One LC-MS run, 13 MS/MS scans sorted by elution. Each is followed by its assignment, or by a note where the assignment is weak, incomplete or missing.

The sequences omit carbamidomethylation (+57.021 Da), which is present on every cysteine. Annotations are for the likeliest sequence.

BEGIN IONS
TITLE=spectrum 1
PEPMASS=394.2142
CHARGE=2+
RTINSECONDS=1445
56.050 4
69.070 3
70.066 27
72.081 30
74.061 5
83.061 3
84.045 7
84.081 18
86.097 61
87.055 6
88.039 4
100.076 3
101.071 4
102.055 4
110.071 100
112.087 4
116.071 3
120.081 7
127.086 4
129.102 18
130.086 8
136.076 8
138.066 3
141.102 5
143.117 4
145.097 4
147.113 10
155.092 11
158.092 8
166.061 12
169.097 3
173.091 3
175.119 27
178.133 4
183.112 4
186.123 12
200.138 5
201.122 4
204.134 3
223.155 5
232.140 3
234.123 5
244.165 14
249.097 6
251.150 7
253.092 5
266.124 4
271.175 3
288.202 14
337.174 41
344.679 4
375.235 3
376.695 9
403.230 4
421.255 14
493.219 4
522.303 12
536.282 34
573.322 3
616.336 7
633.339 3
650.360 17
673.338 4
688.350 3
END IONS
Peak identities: no ion series assigned
Suggested sequence: no reliable match
Measured neutral mass: 786.414 Da

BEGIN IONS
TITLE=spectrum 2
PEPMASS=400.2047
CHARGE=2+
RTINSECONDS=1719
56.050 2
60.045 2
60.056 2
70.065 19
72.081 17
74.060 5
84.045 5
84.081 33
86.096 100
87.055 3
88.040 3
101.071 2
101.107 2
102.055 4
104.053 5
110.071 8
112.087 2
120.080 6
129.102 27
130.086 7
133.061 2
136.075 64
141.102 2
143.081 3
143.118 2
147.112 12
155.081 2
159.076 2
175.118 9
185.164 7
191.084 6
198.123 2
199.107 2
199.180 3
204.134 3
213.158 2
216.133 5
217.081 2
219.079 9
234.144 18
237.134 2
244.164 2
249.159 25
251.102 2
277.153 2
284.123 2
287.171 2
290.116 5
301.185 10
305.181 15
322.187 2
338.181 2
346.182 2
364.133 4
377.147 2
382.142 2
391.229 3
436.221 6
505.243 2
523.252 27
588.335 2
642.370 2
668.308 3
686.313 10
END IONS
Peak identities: 147.112 y1, 234.144 y2, 305.181 y3, 436.221 y4, 523.252 y5, 686.313 y6, 277.153 b2, 129.102 y1-18, 130.086 y1-17, 216.133 y2-18, 287.171 y3-18, 505.243 y5-18, 668.308 y6-18, 249.159 a2, 159.076 AS internal, 191.084 SM-28 internal, 219.079 SM internal, 251.102 YS internal, 290.116 SMA internal, 364.133 YSM-18 internal, 377.147 SMAS internal, 382.142 YSM internal, 60.045 imm. S, 84.081 imm. K-17, 86.096 imm. L/I, 101.107 imm. K, 104.053 imm. M, 136.075 imm. Y
Suggested sequence: LYSMASK - 0.98
Share of listed intensity explained: 73% | Measured neutral mass: 798.395 Da

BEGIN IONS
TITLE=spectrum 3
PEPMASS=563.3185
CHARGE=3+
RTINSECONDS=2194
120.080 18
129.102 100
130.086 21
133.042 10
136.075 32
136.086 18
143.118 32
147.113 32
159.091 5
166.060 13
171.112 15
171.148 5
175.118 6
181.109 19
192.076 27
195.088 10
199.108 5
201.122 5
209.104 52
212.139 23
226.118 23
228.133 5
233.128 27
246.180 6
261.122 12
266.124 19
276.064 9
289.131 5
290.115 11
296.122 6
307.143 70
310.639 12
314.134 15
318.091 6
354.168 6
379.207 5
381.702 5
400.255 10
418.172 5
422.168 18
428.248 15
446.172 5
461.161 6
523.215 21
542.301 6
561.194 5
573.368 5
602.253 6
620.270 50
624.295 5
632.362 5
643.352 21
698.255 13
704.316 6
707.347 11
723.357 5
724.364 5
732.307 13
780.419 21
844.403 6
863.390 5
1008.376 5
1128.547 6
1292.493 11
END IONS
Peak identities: no ion series assigned
Suggested sequence: not identified
Measured neutral mass: 1686.934 Da

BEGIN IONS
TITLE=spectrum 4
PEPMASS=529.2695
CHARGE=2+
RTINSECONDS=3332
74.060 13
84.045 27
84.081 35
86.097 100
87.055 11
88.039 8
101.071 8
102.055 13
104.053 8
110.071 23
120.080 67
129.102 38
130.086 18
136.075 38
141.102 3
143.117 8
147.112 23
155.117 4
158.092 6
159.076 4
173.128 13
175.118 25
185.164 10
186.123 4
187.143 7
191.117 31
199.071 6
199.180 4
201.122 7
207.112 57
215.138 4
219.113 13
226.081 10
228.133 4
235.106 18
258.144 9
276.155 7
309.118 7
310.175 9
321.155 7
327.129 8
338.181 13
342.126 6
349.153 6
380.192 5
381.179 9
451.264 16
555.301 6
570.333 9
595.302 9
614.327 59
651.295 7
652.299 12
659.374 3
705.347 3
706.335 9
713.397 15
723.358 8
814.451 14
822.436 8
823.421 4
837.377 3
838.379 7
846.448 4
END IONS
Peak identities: 175.118 y1, 338.181 y2, 451.264 y3, 614.327 y4, 713.397 y5, 814.451 y6, 158.092 y1-17, 321.155 y2-17, 226.081 b2-18, 327.129 b3-18, 102.055 a1, 74.060 imm. T, 84.045 imm. E-18, 86.097 imm. L/I, 87.055 imm. N, 136.075 imm. Y
Suggested sequence: ENTVYIYR - 0.98
Share of listed intensity explained: 39% | Measured neutral mass: 1056.524 Da

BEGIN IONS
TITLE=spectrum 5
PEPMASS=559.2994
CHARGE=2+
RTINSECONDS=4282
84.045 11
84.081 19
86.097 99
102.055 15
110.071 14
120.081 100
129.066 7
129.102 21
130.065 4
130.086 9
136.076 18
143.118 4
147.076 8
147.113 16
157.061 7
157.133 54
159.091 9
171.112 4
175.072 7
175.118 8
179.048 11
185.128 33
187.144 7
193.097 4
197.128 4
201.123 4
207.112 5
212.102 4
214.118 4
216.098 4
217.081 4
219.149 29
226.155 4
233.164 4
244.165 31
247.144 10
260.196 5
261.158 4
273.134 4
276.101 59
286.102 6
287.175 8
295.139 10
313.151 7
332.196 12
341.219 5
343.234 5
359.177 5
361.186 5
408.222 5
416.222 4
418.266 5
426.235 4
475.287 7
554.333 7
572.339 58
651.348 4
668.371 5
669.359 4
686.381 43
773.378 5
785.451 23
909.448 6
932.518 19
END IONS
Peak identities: 147.113 y1, 244.165 y2, 343.234 y3, 175.072 b2, 129.102 y1-18, 130.086 y1-17, 226.155 y2-18, 157.061 b2-18, 286.102 b3-18, 147.076 a2, 341.219 NIL internal, 359.177 MNI internal, 84.045 imm. E-18, 84.081 imm. K-17, 86.097 imm. L/I, 102.055 imm. E
Suggested sequence: SSEMNILVPK - 0.55
Measured neutral mass: 1116.584 Da

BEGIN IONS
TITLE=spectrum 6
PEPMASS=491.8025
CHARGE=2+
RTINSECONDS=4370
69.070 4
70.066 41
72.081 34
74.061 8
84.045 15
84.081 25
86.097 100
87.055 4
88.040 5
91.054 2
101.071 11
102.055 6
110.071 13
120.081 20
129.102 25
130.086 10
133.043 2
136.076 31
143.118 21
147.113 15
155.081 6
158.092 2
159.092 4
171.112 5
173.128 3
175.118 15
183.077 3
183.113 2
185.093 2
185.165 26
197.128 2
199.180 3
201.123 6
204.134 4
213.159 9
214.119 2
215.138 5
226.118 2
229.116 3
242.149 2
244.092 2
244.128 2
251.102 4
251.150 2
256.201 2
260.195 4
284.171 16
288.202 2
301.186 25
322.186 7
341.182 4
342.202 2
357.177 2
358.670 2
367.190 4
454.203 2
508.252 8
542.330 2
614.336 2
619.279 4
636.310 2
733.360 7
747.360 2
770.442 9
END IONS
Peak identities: 147.113 y1, 204.134 y2, 301.186 y3, 542.330 y5, 770.442 y7, 213.159 b2, 129.102 y1-18, 130.086 y1-17, 185.165 a2, 155.081 PG internal, 201.123 LD-28 internal, 226.118 QP internal, 229.116 LD internal, 242.149 LQ internal, 342.202 ILD internal, 357.177 DLQ internal, 70.066 imm. P, 72.081 imm. V, 84.045 imm. Q-17, 84.081 imm. K-17, 86.097 imm. L/I, 88.040 imm. D, 101.071 imm. Q
Suggested sequence: VILDLQPGK - 0.50
Measured neutral mass: 981.590 Da

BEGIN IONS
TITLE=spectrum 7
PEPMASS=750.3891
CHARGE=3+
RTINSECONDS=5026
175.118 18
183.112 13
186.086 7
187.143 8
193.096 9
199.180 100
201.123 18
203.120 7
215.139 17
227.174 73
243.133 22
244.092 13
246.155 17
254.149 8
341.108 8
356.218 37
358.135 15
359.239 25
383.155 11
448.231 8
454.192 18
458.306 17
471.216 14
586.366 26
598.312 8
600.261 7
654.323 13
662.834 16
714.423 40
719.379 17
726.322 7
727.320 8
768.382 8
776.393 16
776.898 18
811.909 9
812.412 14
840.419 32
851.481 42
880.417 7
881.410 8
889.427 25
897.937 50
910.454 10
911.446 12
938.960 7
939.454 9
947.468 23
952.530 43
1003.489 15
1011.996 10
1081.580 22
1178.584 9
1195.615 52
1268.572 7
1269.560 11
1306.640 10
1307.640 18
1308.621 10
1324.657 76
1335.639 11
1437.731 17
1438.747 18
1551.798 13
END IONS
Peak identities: no ion series assigned
Suggested sequence: unassigned
Measured neutral mass: 2248.145 Da

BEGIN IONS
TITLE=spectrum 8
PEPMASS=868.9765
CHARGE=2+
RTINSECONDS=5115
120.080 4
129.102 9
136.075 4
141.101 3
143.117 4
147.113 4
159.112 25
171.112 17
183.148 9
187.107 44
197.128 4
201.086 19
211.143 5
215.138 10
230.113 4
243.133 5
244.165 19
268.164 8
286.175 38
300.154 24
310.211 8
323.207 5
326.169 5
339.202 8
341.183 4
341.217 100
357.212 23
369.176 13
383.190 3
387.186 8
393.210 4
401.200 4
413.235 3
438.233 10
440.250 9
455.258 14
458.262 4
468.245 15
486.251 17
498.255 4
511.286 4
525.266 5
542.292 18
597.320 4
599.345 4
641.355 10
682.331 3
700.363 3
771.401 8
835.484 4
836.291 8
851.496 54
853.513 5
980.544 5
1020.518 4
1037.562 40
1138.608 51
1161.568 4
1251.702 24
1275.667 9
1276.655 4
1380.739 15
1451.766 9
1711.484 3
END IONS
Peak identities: no ion series assigned
Suggested sequence: no peptide assigned
Measured neutral mass: 1735.938 Da

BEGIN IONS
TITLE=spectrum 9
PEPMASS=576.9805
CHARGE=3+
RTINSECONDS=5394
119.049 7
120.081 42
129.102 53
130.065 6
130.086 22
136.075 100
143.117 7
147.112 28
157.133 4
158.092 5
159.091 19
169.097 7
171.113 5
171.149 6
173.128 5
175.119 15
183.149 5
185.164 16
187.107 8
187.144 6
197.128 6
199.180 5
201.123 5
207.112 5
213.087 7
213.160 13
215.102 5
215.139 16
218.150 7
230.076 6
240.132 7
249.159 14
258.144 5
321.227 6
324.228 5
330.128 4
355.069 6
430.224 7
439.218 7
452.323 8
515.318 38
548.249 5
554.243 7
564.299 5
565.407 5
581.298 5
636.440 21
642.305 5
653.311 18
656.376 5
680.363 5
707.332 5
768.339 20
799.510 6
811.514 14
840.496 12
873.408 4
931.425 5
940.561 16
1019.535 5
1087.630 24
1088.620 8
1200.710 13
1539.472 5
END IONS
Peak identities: 147.112 y1, 811.514 y8, 940.561 y9, 1087.630 y10, 1200.710 y11, 215.102 b2, 642.305 b6, 129.102 y1-18, 130.086 y1-17, 656.376 y12-18^2+, 187.107 a2, 240.132 PAA internal, 120.081 imm. F
Suggested sequence: VDNAELFEGLRPAAVK - 0.90
Share of listed intensity explained: 32% | Measured neutral mass: 1727.920 Da

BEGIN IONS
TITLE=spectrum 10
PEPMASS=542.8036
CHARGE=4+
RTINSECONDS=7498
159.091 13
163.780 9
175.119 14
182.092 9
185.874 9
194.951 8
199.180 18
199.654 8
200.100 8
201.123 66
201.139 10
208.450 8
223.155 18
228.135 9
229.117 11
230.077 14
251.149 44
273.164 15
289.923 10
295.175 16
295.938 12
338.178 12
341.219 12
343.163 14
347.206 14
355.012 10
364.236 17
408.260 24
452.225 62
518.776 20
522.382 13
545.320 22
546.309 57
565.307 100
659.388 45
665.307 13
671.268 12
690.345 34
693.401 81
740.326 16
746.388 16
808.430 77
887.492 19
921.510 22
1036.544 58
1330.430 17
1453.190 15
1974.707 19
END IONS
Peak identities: no ion series assigned
Suggested sequence: unknown
Measured neutral mass: 2167.185 Da

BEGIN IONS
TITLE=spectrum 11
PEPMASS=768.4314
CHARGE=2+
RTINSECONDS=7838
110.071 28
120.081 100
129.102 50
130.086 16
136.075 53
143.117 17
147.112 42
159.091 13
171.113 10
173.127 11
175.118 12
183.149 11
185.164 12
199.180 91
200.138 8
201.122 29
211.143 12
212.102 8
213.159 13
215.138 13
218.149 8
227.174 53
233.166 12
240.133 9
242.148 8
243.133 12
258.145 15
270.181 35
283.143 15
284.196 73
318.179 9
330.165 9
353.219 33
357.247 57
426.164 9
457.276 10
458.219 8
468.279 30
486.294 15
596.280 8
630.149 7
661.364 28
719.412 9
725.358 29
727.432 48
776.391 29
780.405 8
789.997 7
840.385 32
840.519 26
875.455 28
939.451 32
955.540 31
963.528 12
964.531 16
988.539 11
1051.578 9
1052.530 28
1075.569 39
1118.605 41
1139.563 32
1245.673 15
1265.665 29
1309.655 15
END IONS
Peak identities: no ion series assigned
Suggested sequence: no confident match
Measured neutral mass: 1534.848 Da

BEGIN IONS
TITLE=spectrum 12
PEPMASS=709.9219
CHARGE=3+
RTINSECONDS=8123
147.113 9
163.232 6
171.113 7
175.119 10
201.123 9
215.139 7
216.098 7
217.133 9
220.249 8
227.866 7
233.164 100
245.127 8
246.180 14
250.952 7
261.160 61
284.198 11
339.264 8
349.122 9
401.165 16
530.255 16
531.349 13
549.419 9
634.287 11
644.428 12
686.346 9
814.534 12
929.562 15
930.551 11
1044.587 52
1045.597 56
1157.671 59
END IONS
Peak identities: no ion series assigned
Suggested sequence: no reliable match
Measured neutral mass: 2126.744 Da

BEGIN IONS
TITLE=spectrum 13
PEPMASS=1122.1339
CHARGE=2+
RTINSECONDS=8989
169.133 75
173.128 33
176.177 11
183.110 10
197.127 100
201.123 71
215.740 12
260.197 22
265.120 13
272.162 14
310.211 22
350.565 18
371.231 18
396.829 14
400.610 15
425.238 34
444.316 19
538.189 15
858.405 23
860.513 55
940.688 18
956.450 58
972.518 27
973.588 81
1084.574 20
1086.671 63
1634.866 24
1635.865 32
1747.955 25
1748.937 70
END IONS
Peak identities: no ion series assigned
Suggested sequence: not identified
Measured neutral mass: 2242.253 Da

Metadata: The material is from Mytilus edulis. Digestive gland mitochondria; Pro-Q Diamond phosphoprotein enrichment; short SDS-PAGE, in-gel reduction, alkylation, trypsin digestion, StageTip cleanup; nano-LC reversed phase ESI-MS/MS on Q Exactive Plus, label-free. The proteins were cleaved with trypsin.